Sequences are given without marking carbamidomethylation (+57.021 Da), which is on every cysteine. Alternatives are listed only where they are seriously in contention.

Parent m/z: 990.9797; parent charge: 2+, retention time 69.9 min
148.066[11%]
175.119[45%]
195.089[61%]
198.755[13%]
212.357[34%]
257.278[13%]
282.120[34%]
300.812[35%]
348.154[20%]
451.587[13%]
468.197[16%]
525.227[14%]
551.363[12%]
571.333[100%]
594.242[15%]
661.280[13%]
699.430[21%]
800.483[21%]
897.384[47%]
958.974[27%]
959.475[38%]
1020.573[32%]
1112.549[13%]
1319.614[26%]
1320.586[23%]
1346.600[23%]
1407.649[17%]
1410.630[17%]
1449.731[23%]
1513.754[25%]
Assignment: HGSWGSGLDM[Oxidation]HTKPWIR [0.99]
Modifications: oxidation on M10 | Molecular formula: C88H129N27O24S | Precursor mass error: +1.2 ppm | Matched intensity: 64% | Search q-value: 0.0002 | Precursor neutral mass: 1979.945 Da | Order not fixed by the main ion series: H1-G2, S6-D9, M10-H11, P14-I16
Fragment ions: 175.119 y1 | 195.089 b2 | 282.120 b3 | 468.197 b4 | 525.227 b5 | 571.333 y4 | 594.242 b6-H2O | 699.430 y5 | 800.483 y6 | 897.384 b9 | 958.974 p-CH4SO 2+ | 959.475 p-CH4SO 2+ isotope | 1020.573 y8-CH4SO | 1410.630 b13 | 1513.754 y13

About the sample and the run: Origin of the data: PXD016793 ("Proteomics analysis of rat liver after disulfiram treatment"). Sample species: Rattus norvegicus. Conditions of this sample: strain: Sprague-Dawley; material: liver; treatment: disulfiram; dose: 100 mg/kg body weight; medium: standard diet; time: 12 weeks. The digesting enzyme was trypsin. Setup: Q Exactive, HCD.